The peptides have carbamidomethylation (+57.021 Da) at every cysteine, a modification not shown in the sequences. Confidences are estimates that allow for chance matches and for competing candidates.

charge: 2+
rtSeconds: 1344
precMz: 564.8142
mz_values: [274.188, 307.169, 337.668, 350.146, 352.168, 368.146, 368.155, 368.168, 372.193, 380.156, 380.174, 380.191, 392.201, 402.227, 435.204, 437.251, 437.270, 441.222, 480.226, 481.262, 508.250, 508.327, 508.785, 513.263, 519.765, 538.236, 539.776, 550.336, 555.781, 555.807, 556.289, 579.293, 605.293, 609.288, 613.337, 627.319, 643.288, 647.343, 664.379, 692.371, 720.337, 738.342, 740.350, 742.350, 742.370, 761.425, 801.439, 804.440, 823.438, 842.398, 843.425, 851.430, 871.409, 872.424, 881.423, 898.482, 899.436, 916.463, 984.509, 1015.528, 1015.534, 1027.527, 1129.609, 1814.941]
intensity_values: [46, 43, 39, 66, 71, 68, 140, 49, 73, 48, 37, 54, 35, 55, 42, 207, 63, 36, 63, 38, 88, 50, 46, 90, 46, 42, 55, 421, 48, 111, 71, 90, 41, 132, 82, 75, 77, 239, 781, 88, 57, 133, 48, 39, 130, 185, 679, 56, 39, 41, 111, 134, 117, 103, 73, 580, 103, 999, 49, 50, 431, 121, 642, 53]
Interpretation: LVDHNIYVR [0.99]
Modifications: none; Calculated mass: 1127.6087 Da; Mass error: +4.5 ppm; Explained intensity: 44%
Explained peaks:
y2	274.19
y3	437.25
y4	550.34
parent-H2O 2+	555.81
b5	579.29
y5	664.38
b6	692.37
y6	801.44
y7-NH3	899.44
y7	916.46
y8	1015.53

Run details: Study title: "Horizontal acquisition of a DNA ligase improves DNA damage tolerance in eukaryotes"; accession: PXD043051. Biological source: Adineta vaga. Experimental condition: material: whole animal soluble protein extract. Proteins were subjected to digestion with trypsin. The instrument was timsTOF Pro.